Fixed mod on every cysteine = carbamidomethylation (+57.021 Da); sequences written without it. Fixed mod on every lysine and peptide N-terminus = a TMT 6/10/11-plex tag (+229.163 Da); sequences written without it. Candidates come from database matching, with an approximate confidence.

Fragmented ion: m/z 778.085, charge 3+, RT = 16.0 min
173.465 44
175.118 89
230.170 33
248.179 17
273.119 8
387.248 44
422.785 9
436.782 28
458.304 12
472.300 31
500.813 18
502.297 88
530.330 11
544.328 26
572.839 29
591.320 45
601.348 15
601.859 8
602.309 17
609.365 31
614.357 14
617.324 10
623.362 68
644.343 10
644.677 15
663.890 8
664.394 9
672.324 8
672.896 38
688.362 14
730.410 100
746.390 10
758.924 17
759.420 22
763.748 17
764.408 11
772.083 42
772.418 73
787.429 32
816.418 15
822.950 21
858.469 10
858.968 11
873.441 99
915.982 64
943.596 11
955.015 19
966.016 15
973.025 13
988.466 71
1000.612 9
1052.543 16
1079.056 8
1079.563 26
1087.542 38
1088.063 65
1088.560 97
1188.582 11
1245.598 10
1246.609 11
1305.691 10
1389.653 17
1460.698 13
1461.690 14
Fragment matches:
175.118,y1
502.297,y4
617.324,y5
688.362,y6
816.418,y8
873.441,y9
988.466,y10
1087.542,y11
1188.582,y12
1245.598,y13
1389.653,y15
1460.698,y16
387.248,b3^2
436.782,b4^2
943.596,b5
472.300,b5^2
1000.612,b6
500.813,b6^2
544.328,b7^2
572.839,b8^2
623.362,b9^2
672.896,b10^2
730.410,b11^2
758.924,b12^2
787.429,b13^2
822.950,b14^2
858.469,b15^2
915.982,b16^2
1079.563,b19^2
273.119,y2-NH3
614.357,b9-H2O^2
663.890,b10-H2O^2
772.083,p-H2O^3
772.418,p-NH3^3
230.170,cleaved tag
664.394,b10-H2O^2+i
759.420,b12^2+i
858.968,b15^2+i
1246.609,y13+i
1461.690,y16+i
Leading candidate: GKEVAGSGTVDGGAADLVDR (confidence 0.99)
PTMs: only the fixed ones
Calculated mass: 2331.2436 Da
Cleavages seen: 15 of 19
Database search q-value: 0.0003
Source protein: DNA-directed RNA polymerase-like protein (CTHT_0037150, G0S7V7)
Location: 315-334
Species: Chaetomium thermophilum
Order not fixed by the main ion series: G1-E3, L17-D19

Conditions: Species of origin: Thermochaetoides thermophila. Sample conditions: strain: CGMCC 3.17990; material: mycelium; medium: CCM medium; time: 3 days growth; temperature: 30, 50 and 55 °C mixed in one TMT set; fraction: 8. Enzyme used for proteolysis: trypsin. These are HCD spectra acquired on Q Exactive Plus.